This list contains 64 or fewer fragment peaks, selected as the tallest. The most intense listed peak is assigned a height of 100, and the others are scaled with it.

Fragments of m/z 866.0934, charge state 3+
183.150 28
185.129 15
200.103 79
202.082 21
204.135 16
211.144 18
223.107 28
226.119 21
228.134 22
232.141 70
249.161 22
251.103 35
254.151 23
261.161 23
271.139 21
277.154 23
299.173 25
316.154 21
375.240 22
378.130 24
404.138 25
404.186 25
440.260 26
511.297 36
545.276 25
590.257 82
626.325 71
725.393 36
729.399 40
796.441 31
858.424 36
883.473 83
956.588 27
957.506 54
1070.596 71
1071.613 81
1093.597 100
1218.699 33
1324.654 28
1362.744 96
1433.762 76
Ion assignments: 1093.597 is y11; 883.473 is y9; 626.325 is y6; 725.393 is y7; 511.297 is y5; 796.441 is y8; 440.260 is y4; 404.138 is internal SNSD; 378.130 is internal FDD; 204.135 is y2
Rank 1: AVYSNSDIYLFDDPLSAVDAHVGK, 90%
Mods: none; Intensity explained: 27%; Backbone bonds with an ion: 8 of 23; From protein: Multidrug resistance-associated protein 1 (Abcc1, O35379); Residues: 781-804; Taxon: Mus musculus; Precursor neutral mass: 2595.258 Da

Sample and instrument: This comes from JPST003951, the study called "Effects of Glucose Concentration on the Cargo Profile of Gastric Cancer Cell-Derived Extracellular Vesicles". The sample was sourced from Mus musculus. EVs isolated from conditioned media of GAN-KP cells; proteins analysed by LC-MS/MS on a Q Exactive and searched against SwissProt Mus musculus. The sample: strain: GAN-KP gastric cancer cells; material: extracellular vesicles from conditioned medium. Proteolysis was carried out with trypsin. Recorded on Q Exactive.